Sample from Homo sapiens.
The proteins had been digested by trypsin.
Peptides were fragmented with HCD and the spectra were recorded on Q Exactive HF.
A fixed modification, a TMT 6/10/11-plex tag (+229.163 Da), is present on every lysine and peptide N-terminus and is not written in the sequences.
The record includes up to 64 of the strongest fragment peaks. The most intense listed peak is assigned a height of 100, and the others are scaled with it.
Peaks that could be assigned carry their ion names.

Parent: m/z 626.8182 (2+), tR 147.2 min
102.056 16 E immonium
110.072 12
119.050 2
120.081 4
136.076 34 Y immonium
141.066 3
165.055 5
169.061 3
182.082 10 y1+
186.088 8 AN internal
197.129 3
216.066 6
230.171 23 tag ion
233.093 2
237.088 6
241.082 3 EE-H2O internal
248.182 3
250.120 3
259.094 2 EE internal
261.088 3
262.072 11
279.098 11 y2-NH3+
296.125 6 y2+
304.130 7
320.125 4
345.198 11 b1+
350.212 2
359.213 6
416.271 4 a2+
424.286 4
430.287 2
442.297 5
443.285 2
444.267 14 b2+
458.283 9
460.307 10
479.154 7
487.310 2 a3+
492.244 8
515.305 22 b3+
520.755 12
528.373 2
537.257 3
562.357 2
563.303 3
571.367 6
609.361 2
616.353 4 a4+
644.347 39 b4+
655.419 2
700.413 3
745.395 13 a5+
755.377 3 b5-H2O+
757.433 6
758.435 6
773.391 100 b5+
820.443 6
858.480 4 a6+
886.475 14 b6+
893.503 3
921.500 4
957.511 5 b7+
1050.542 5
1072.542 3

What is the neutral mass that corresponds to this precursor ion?
In daltons, 1251.622, from (m/z − 1.00728) × 2.

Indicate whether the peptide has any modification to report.
No modification to report.

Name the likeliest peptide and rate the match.
DVAEEIANY
Reliability: secure, 99%